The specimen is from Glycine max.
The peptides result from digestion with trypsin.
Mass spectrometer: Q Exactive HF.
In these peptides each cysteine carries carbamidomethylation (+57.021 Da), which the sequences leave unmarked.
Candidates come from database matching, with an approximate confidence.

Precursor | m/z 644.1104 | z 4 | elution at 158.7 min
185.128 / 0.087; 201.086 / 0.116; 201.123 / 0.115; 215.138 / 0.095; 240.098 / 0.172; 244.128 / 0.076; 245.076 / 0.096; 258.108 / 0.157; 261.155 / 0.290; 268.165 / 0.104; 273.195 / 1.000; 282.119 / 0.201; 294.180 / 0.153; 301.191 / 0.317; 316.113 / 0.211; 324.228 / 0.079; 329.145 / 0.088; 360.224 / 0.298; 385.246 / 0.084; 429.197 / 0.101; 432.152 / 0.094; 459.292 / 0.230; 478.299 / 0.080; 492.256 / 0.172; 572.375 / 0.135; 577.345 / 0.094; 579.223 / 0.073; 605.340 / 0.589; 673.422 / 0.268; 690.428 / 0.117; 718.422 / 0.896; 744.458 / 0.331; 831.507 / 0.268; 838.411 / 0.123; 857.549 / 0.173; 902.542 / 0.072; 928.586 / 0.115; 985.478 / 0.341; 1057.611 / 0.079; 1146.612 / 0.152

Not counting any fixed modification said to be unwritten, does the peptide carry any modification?
None.

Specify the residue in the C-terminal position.
It is lysine (K).

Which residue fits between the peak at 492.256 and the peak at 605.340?
Difference 113.084, in line with leucine or isoleucine (L/I) (residue mass 113.084).

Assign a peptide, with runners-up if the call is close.
SGHPILIIAEDIEQEALATLVVNK (confidence 0.99)

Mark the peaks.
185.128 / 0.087 [int. IA]; 201.086 / 0.116 [int. AE]; 201.123 / 0.115 [?]; 215.138 / 0.095 [int. TL]; 240.098 / 0.172 [int. EQ-H2O]; 244.128 / 0.076 [y2-NH3]; 245.076 / 0.096 [int. ED]; 258.108 / 0.157 [int. EQ]; 261.155 / 0.290 [y2]; 268.165 / 0.104 [?]; 273.195 / 1.000 [?]; 282.119 / 0.201 [b3]; 294.180 / 0.153 [?]; 301.191 / 0.317 [?]; 316.113 / 0.211 [int. AED]; 324.228 / 0.079 [int. PIL]; 329.145 / 0.088 [int. QEA]; 360.224 / 0.298 [y3]; 385.246 / 0.084 [int. ATLV]; 429.197 / 0.101 [int. IAED]; 432.152 / 0.094 [?]; 459.292 / 0.230 [y4]; 478.299 / 0.080 [?]; 492.256 / 0.172 [b5]; 572.375 / 0.135 [y5]; 577.345 / 0.094 [a6]; 579.223 / 0.073 [?]; 605.340 / 0.589 [b6]; 673.422 / 0.268 [y6]; 690.428 / 0.117 [a7]; 718.422 / 0.896 [b7]; 744.458 / 0.331 [y7]; 831.507 / 0.268 [b8]; 838.411 / 0.123 [?]; 857.549 / 0.173 [y8]; 902.542 / 0.072 [b9]; 928.586 / 0.115 [y9]; 985.478 / 0.341 [?]; 1057.611 / 0.079 [?]; 1146.612 / 0.152 [b11]

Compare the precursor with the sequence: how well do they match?
Computed m/z 644.1101, giving +0.5 ppm error.

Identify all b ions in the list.
b3, b5, b6, b7, b8, b9 and b11.